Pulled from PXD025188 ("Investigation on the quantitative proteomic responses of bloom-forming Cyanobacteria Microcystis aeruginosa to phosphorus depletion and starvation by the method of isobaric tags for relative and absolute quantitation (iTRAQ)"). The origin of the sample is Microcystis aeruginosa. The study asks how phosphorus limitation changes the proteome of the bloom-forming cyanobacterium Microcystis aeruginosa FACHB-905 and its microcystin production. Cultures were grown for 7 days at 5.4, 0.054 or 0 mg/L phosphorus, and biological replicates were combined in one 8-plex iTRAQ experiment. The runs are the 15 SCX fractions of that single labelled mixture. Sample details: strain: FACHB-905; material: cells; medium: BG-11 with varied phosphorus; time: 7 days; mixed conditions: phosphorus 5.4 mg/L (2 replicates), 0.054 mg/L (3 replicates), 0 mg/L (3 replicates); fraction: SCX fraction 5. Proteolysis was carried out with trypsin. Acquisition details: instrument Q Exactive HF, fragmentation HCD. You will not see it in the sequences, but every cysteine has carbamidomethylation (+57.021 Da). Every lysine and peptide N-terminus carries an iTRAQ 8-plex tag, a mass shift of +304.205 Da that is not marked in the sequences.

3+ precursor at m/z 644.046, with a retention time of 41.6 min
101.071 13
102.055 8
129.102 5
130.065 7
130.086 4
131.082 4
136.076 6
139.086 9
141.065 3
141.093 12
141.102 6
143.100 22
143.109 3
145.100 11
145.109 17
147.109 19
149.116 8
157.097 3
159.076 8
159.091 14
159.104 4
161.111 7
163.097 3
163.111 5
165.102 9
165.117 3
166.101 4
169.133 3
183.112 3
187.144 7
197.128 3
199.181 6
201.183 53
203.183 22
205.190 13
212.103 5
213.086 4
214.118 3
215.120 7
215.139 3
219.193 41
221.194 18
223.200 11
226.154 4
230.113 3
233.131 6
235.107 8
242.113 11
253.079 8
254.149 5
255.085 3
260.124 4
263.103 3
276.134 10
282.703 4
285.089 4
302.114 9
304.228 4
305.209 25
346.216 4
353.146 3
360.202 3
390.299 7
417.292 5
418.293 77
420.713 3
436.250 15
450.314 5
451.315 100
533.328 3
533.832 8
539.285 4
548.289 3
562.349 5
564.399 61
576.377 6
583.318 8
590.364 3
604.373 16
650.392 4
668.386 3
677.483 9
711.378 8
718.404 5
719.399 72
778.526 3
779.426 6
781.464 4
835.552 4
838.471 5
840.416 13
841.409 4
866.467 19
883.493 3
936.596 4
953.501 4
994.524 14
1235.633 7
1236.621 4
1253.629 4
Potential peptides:
* LWDFQTGTLLK | very strong, 99%
Modifications: only the fixed ones; Chemical formula: C77[13C]14H144N20[15N]2O23; Intensity explained: 52%; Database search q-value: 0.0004; From protein: WD-repeat protein (MAE_35630, B0JNF5); Species: Microcystis aeruginosa; Observed mass: 1929.116 Da; Residues the ladder does not order: none
Fragment matches:
| m/z | ion |
|---|---|
| 101.071 | imm(Q) |
| 131.082 | int TG-28 |
| 141.065 | int TG-18 |
| 159.076 | int TG |
| 159.091 | imm(W) |
| 187.144 | int TL-28 |
| 197.128 | int TL-18 |
| 212.103 | int QT-18 |
| 215.139 | int TL |
| 230.113 | int QT |
| 235.107 | int DF-28 |
| 242.113 | int TGT-18 |
| 260.124 | int TGT |
| 263.103 | int DF |
| 276.134 | int FQ |
| 282.703 | y2(2+) |
| 302.114 | int WD |
| 305.209 | whole tag |
| 390.299 | a1 |
| 418.293 | b1 |
| 451.315 | y1 |
| 564.399 | y2 |
| 576.377 | a2 |
| 604.373 | b2 |
| 677.483 | y3 |
| 719.399 | b3 |
| 778.526 | y4 |
| 835.552 | y5 |
| 838.471 | a4 |
| 866.467 | b4 |
| 936.596 | y6 |
| 994.524 | b5 |
| 1235.633 | b8-18 |
| 1236.621 | b8-17 |
| 1253.629 | b8 |